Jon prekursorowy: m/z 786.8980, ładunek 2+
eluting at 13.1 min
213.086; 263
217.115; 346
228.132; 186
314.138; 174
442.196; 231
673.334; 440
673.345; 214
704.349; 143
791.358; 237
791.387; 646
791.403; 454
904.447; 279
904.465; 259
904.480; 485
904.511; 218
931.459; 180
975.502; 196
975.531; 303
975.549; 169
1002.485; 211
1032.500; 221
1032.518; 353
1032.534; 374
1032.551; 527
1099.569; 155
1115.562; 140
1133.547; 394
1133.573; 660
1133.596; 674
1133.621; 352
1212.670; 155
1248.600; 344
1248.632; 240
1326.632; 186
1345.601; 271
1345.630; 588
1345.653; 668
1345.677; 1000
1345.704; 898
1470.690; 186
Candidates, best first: {"INPDTGAISTRAELD": 0.99}
Modified residues: none; Elemental formula: C65H109N19O26; Theoretical neutral mass: 1571.7791 Da; Matched intensity: 32%; Cleavages seen: 9 of 14; From protein: Cadherin-1 (CDH1, P12830); Residues: 535-549; Taxon: Homo sapiens; Order taken from the database: I1-N2, T10-E13, L14-D15
Peaks accounted for: 704.35 is y6; 791.39 is y7; 904.48 is y8; 975.50 is y9; 1032.53 is y10; 1133.57 is y11; 1248.60 is y12; 1345.65 is y13; 673.33 is y13++; 228.13 is b2; 1326.63 is b13; 1115.56 is y11-H2O

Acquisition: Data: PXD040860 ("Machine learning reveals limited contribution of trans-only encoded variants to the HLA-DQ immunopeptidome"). Sample origin: Homo sapiens. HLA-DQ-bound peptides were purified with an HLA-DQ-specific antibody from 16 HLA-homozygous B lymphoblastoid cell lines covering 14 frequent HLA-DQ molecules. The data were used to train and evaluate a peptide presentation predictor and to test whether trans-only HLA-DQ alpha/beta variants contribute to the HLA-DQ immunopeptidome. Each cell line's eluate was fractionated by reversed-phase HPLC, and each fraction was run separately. The sample: run type: fraction series; strain: IHW09090; material: HLA-homozygous B lymphoblastoid cells; medium: RPMI with 15% fetal bovine serum and sodium pyruvate; extract: HLA-DQ-bound peptides (SPVL3 antibody affinity eluate); fraction: RP-HPLC fraction 19. Protease: none. MS used: TripleTOF 5600.